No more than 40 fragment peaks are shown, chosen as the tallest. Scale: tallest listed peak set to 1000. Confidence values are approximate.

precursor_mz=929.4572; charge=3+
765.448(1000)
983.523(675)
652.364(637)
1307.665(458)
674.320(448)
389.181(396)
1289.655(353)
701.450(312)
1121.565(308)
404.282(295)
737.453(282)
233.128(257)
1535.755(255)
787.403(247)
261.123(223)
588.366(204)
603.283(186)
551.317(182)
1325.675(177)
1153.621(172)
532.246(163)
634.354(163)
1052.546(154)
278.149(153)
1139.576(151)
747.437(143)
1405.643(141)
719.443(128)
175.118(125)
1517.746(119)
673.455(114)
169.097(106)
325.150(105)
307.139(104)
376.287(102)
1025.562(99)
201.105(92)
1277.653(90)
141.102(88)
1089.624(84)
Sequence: (tmtpro)-VM(ox)TIPYQPMPASSPVIC(triox)AGGQDR
ID confidence: 35%
Annotated peaks:
765.448(1000) [b4]
983.523(675) [unassigned]
652.364(637) [b3]
1307.665(458) [unassigned]
674.320(448) [unassigned]
389.181(396) [internal-PYQ]
1289.655(353) [unassigned]
701.450(312) [b4-CH4SO]
1121.565(308) [unassigned]
404.282(295) [b1]
737.453(282) [a4]
233.128(257) [unassigned]
1535.755(255) [unassigned]
787.403(247) [unassigned]
261.123(223) [unassigned]
588.366(204) [b3-CH4SO]
603.283(186) [y6]
551.317(182) [b2]
1325.675(177) [unassigned]
1153.621(172) [b7]
532.246(163) [y5]
634.354(163) [b3-H2O]
1052.546(154) [unassigned]
278.149(153) [unassigned]
1139.576(151) [unassigned]
747.437(143) [b4-H2O]
1405.643(141) [y14]
719.443(128) [unassigned]
175.118(125) [y1]
1517.746(119) [unassigned]
673.455(114) [unassigned]
169.097(106) [unassigned]
325.150(105) [unassigned]
307.139(104) [unassigned]
376.287(102) [a1]
1025.562(99) [b6]
201.105(92) [unassigned]
1277.653(90) [unassigned]
141.102(88) [unassigned]
1089.624(84) [b7-CH4SO]

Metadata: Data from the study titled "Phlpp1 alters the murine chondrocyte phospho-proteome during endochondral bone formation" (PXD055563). Species sampled: Mus musculus. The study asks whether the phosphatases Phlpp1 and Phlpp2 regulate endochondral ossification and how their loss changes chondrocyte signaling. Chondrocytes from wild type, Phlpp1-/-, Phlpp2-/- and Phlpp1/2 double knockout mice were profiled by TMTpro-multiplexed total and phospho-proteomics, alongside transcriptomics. Experimental condition: material: chondrocytes; extract: phosphopeptide enriched (Fe-NTA); fraction: 01. enzyme=trypsin. MS used: Orbitrap Fusion Lumos.